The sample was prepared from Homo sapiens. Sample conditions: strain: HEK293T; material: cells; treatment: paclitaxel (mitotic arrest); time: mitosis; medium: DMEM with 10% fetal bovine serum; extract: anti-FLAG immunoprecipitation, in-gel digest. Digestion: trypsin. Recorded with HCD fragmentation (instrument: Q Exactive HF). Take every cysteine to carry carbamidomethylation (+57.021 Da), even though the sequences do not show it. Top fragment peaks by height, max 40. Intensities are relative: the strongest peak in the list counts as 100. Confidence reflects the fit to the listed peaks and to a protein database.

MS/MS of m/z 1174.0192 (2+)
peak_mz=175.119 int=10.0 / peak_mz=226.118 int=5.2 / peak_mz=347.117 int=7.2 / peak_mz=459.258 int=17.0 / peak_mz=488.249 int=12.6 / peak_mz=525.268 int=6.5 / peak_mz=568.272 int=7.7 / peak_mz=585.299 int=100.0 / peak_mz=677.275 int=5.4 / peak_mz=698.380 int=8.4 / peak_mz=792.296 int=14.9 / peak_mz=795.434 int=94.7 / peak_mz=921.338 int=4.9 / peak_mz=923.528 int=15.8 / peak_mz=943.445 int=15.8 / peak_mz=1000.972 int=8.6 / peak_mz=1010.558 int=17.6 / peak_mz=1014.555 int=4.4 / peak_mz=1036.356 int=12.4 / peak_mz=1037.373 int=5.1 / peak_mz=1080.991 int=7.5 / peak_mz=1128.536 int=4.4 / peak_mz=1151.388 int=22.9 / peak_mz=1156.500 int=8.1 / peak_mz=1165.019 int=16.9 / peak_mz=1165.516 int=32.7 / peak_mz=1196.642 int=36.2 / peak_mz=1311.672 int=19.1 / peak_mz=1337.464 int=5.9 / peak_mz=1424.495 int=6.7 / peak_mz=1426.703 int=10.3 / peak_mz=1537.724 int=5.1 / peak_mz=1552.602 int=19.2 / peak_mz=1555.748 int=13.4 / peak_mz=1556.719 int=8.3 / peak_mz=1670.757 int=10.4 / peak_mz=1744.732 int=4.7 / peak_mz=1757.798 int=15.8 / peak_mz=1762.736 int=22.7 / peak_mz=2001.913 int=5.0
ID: WCDKSDEDDWSKPLPPSER [0.99]
Precursor mass error: +0.7 ppm
Matched intensity: 90%
Bond coverage: 16 of 18
From protein: ATP-dependent RNA helicase DDX3X (DDX3X, O00571)
Protein positions: 127-145
Taxon: Homo sapiens
Residues the ladder does not order: P16-E18
Ions assigned: 175.12 -> y(1) | 488.25 -> y(4) | 585.30 -> y(5) | 698.38 -> y(6) | 795.43 -> y(7) | 923.53 -> y(8) | 1010.56 -> y(9) | 1196.64 -> y(10) | 1311.67 -> y(11) | 1426.70 -> y(12) | 1555.75 -> y(13) | 1670.76 -> y(14) | 1757.80 -> y(15) | 943.45 -> y(16)^2+ | 1000.97 -> y(17)^2+ | 1080.99 -> y(18)^2+ | 347.12 -> b(2) | 677.28 -> b(5) | 792.30 -> b(6) | 921.34 -> b(7) | 1036.36 -> b(8) | 1151.39 -> b(9) | 1337.46 -> b(10) | 1424.50 -> b(11) | 1552.60 -> b(12) | 1762.74 -> b(14) | 568.27 -> y(5)-17 | 1537.72 -> y(13)-18 | 1744.73 -> b(14)-18 | 1165.02 -> precursor-18^2+ | 1165.52 -> precursor-17^2+